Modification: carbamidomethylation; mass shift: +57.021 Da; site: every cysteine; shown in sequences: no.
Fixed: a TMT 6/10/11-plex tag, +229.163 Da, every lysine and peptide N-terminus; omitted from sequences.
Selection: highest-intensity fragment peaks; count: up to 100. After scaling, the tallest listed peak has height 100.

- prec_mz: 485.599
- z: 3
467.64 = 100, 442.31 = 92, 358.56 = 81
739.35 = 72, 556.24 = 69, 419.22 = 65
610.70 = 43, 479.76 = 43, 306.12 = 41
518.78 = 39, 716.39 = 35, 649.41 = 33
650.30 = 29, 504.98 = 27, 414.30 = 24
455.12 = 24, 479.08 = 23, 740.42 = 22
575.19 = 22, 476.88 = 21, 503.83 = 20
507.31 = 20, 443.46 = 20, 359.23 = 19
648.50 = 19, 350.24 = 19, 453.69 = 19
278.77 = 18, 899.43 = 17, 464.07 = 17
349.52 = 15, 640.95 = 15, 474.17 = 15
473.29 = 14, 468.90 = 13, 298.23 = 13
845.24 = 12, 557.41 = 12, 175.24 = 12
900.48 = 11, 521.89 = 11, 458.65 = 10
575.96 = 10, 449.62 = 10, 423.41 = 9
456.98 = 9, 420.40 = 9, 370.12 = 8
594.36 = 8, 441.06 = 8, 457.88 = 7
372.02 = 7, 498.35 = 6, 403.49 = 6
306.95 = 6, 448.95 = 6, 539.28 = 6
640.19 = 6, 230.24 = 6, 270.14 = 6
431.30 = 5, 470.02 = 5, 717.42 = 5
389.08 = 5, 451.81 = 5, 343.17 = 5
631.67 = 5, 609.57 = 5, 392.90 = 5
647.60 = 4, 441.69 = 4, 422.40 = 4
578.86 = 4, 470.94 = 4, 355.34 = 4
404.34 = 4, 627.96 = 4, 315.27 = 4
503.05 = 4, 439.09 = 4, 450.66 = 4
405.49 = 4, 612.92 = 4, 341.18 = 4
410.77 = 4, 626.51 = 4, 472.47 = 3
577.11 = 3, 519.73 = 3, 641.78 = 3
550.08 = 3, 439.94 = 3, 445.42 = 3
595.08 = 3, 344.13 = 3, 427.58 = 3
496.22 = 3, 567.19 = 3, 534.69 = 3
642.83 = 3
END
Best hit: LVPAECHLMR
Certainty: 99%
Could also be: none
Theoretical neutral mass: 1453.7737 Da
Organism: Saccharomyces cerevisiae
Ions assigned: y1 (175.24); y4++ (278.77); y2 (306.12); a1 (315.27); b1 (343.17); y5++ (358.56); a2 or y6-H2O++ (414.30); y3 (419.22); y3 isotope (420.40); y6++ (423.41); b2 (442.31); b2 isotope (443.46); y7++ (458.65); parent-H2O+++ (479.76); y8++ (507.31); b7++ (518.78); y4 (556.24); y4 isotope (557.41); b8++ (575.19); b9++ (640.95); y5 (716.39); y5 isotope (717.42); b5 (739.35); b5 isotope (740.42); y6 (845.24); b6 (899.43); b6 isotope (900.48)

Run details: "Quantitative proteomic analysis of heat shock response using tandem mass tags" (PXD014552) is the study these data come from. Biological source: Saccharomyces cerevisiae. Sample details: run type: fraction series; method: TMT 2-plex, multinotch SPS-MS3, Orbitrap Fusion; fraction: super-fraction 5. Expect fragment mass errors of up to 0.5 m/z.